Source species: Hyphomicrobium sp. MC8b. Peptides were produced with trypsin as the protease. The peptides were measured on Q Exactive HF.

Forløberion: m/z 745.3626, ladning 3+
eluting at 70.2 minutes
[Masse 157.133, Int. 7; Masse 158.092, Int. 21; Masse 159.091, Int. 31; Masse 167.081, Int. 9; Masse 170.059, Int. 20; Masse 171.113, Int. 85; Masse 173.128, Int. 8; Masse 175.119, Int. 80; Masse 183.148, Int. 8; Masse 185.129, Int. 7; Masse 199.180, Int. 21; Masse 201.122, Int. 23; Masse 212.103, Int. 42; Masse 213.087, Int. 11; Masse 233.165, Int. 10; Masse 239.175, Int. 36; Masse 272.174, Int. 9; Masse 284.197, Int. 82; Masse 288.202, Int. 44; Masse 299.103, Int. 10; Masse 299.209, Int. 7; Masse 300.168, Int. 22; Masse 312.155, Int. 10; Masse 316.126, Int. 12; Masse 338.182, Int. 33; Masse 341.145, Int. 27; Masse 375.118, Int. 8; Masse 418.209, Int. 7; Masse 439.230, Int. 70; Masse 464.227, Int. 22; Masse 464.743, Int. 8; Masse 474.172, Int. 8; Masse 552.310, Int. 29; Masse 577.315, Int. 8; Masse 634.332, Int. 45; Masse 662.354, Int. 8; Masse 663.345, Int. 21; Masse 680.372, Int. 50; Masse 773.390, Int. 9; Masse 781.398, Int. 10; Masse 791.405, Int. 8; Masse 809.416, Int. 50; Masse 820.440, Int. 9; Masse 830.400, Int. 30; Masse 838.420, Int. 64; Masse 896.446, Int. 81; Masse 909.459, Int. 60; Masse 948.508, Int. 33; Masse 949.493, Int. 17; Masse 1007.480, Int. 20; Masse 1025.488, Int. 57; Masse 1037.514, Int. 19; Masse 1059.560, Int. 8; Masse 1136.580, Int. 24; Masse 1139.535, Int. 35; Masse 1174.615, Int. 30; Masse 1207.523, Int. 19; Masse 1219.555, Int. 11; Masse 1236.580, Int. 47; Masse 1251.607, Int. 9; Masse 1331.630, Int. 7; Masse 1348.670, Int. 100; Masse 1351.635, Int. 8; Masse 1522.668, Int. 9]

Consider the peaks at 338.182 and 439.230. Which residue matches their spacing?
It works out to 101.048, which fits threonine (T) (residue mass 101.048).

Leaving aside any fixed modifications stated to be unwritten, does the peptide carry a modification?
None to report.

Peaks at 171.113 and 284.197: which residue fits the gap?
The gap is 113.084, which matches leucine or isoleucine (L/I), residue mass 113.084.

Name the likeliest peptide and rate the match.
VAIIWEGDNPNESEQITYR - 99%

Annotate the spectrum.
175.119 → y1
338.182 → y2
439.230 → y3
552.310 → y4
680.372 → y5
809.416 → y6
896.446 → y7
1025.488 → y8
1139.535 → y9
1236.580 → y10
1522.668 → y13
171.113 → b2
284.197 → b3
158.092 → y1-NH3
663.345 → y5-NH3
791.405 → y6-H2O
1007.480 → y8-H2O
1219.555 → y10-NH3
157.133 → int. AI-CO
185.129 → int. AI
212.103 → int. NP
272.174 → int. IW-CO
300.168 → int. IW
316.126 → int. WE
341.145 → int. PNE
159.091 → Imm-W

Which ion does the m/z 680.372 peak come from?
m/z 680.372 represents y5, namely the last 5 residues (QITYR), charge 1+.

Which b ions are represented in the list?
b2 and b3.

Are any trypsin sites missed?
Zero missed sites.

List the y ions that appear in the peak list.
y1, y2, y3, y4, y5, y6, y7, y8, y9, y10 and y13.